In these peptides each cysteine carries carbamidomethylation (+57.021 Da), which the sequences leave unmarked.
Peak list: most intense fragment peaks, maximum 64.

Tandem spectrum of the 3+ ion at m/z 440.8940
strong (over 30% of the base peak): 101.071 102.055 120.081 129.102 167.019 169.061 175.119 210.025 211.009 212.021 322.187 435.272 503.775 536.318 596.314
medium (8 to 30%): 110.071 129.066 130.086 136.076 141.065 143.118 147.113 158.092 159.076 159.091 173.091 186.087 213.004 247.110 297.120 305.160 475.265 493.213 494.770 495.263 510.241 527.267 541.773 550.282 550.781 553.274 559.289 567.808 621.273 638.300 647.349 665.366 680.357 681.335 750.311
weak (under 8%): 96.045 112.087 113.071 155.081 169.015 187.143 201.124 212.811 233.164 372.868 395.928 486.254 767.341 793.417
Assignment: EGQGRQETLFR
P(correct): 0.99
PTMs: none; Share of listed intensity explained: 58%; Backbone bonds with an ion: 10 of 10; Protein: Tumor necrosis factor ligand superfamily member 13 (TNFSF13, O75888); Location: 185-195; Protein's organism: Homo sapiens; Observed mass: 1319.660 Da
Assigned peaks: 175.119 (y1); 322.187 (y2); 435.272 (y3); 536.318 (y4); 665.366 (y5); 793.417 (y6); 475.265 (y7^2); 503.775 (y8^2); 567.808 (y9^2); 596.314 (y10^2); 158.092 (y1-17); 305.160 (y2-17); 647.349 (y5-18); 494.770 (y8-18^2); 495.263 (y8-17^2); 559.289 (y9-17^2); 169.061 (b2-18); 297.120 (b3-18); 510.241 (b5-18); 638.300 (b6-18); 767.341 (b7-18); 102.055 (a1); 159.076 (a2); 186.087 (int GQ); 101.071 (imm. Q); 112.087 (imm. R-17); 120.081 (imm. F)

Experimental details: Biological source: Homo sapiens. The peptides come from proteins digested with trypsin. Precursor fragmentation: HCD.